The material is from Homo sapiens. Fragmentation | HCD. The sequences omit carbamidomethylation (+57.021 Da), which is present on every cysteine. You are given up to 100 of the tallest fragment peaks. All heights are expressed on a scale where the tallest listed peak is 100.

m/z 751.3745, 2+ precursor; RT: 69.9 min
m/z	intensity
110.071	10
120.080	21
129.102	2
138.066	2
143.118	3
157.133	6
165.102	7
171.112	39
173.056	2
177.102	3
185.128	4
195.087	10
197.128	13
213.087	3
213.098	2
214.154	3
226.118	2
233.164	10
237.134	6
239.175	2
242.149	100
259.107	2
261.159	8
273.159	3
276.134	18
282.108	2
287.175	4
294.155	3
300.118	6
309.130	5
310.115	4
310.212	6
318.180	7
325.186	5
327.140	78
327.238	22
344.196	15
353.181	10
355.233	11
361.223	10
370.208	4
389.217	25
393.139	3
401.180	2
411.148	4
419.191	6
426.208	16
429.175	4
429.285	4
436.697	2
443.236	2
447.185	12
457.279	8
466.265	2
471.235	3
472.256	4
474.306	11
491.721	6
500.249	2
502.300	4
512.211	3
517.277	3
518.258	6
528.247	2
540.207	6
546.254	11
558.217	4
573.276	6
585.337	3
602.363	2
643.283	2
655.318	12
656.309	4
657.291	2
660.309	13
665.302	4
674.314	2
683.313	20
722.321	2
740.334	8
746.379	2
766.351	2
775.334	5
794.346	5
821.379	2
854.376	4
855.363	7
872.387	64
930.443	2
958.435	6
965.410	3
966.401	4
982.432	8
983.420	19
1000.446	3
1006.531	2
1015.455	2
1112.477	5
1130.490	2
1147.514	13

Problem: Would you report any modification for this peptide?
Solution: None to report.

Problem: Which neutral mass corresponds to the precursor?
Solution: First m/z − 1.00728, then × 2: 1500.734 Da.

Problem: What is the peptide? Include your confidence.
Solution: LGALFQPDSFVHGN - very high

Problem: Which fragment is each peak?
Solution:
242.149 b3+
327.140 y3+
872.387 y8+
171.112 b2+
389.217 int LFQ
327.238 a4+
120.080 imm. F
683.313 int PDSFVH
983.420 y9-NH3+
276.134 int FQ
426.208 y4+
660.309 y6+
1147.514 y10+
447.185 int PDSF
355.233 b4+
546.254 int PDSFV
474.306 a5+
110.071 imm. H
233.164 int LF-CO
195.087 int HG
261.159 int LF
982.432 y9-H2O+
855.363 y8-NH3+
237.134 int VH
573.276 y5+
300.118 int PDS
157.133 int AL-CO
491.721 y9-H2O++
775.334 y7+
309.130 y3-H2O+
502.300 b5+
854.376 y8-H2O+
310.115 y3-NH3+
185.128 int AL
214.154 a3+
213.087 int PD
294.155 int VHG
471.235 int SFVH
143.118 a2+
1000.446 y9+
1130.490 y10-NH3+
282.108 int PDS-H2O
643.283 y6-NH3+
173.056 y2-NH3+
436.697 y8++
226.118 int QP